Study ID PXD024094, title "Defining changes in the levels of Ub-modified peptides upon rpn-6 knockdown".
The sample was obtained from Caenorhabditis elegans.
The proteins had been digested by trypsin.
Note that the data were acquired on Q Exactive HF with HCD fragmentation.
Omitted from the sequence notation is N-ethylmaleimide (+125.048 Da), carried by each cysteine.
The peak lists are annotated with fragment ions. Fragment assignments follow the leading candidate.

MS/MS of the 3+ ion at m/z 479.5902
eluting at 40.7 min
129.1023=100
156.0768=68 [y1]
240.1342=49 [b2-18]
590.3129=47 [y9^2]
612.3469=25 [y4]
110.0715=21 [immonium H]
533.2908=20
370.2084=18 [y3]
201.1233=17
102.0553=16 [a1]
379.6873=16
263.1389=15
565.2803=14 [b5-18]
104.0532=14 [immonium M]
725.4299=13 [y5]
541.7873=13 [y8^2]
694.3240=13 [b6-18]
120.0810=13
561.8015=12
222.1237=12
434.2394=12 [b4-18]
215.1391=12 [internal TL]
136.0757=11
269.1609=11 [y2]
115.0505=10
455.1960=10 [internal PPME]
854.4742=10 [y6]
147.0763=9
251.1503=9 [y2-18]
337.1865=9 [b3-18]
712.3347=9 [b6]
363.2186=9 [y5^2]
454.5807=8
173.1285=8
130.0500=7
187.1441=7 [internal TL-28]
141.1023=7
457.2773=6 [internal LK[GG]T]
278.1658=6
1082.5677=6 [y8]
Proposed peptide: EKPPMELK[GG]TLH [0.99]
Modifications: a diglycine remnant of ubiquitin on K8
Elemental formula: C63H105N17O19S
Monoisotopic mass: 1435.7493 Da
Bond coverage: 8 of 10
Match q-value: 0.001
From protein: RING-type domain-containing protein (CELE_F43C11.7, Q9U5C1)
Position in protein: 273-283
Protein's organism: Caenorhabditis elegans
Neutral mass: 1435.749 Da
Specificity: one end was not made by the enzyme